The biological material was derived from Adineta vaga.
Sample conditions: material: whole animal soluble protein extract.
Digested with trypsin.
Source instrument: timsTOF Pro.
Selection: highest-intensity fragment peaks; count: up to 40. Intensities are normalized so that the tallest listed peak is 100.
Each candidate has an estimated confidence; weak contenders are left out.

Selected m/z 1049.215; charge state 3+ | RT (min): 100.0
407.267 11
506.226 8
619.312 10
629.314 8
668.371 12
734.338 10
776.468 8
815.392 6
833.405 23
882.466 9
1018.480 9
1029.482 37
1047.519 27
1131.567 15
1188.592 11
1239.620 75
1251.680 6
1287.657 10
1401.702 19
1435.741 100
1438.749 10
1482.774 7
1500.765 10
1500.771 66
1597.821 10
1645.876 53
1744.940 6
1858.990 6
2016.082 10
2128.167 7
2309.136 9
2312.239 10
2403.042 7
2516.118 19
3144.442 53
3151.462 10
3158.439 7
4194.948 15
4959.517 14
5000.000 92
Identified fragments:
* 1029.48 = y9
* 1239.62 = y11
* 1435.74 = y13
* 1645.88 = y15
* 1744.94 = y16
* 1858.99 = y17
* 2128.17 = y20
* 506.23 = b4
* 619.31 = b5
* 734.34 = b6
* 833.41 = b7
* 1018.48 = b9
* 1131.57 = b10
* 1188.59 = b11
* 1287.66 = b12
* 1401.70 = b13
* 1500.77 = b14
* 1597.82 = b15
* 815.39 = b7-H2O
* 407.27 = int(VPIP)
Top hit: FTQEIDVGQIGVNVPIPVPLPMFSFTGSR, 99%
Chemical formula: C145H225N35O41S; Backbone bonds with an ion: 14 of 28; Order taken from the database: F1-E4, G8-Q9, P17-V18, P19-L20, P21-R29